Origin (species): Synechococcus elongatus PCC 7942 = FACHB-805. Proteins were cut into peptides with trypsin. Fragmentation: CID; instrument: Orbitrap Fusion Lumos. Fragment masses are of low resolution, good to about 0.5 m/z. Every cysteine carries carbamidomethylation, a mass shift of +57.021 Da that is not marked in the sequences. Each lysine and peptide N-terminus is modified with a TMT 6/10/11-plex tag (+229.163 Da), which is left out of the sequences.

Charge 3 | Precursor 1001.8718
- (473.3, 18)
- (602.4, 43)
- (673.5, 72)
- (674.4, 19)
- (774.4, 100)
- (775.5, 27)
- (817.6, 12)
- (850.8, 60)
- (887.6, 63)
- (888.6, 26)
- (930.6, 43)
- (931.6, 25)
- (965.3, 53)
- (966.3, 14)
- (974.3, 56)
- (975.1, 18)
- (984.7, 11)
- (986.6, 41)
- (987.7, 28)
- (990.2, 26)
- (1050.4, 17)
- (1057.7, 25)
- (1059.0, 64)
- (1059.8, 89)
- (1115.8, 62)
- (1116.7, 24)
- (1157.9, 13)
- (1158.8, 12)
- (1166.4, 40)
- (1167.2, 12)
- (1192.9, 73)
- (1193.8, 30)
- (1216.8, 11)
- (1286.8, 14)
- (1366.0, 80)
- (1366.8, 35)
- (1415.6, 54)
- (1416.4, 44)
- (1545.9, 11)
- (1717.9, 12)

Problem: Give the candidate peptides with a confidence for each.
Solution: LFQAGAISAQEAETAQTAVLTAEQAVR - 0.99

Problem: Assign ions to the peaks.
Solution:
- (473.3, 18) [y4]
- (602.4, 43) [y5]
- (673.5, 72) [y6]
- (674.4, 19) [y6+i]
- (774.4, 100) [y7]
- (775.5, 27) [y7+i]
- (817.6, 12) [b6]
- (850.8, 60) [b15-H2O^2]
- (887.6, 63) [y8]
- (888.6, 26) [y8+i]
- (930.6, 43) [b7]
- (931.6, 25) [b7+i]
- (965.3, 53) [b17-H2O^2]
- (966.3, 14) [unassigned]
- (974.3, 56) [b17^2]
- (975.1, 18) [unassigned]
- (984.7, 11) [unassigned]
- (986.6, 41) [y9]
- (987.7, 28) [y9+i]
- (990.2, 26) [unassigned]
- (1050.4, 17) [b19-H2O^2]
- (1057.7, 25) [y10]
- (1059.0, 64) [b19^2]
- (1059.8, 89) [unassigned]
- (1115.8, 62) [b20^2]
- (1116.7, 24) [unassigned]
- (1157.9, 13) [unassigned]
- (1158.8, 12) [unassigned]
- (1166.4, 40) [b21^2]
- (1167.2, 12) [unassigned]
- (1192.9, 73) [b22-H2O^2]
- (1193.8, 30) [unassigned]
- (1216.8, 11) [b10]
- (1286.8, 14) [y12]
- (1366.0, 80) [b25^2]
- (1366.8, 35) [unassigned]
- (1415.6, 54) [b26^2]
- (1416.4, 44) [unassigned]
- (1545.9, 11) [b13]
- (1717.9, 12) [b15]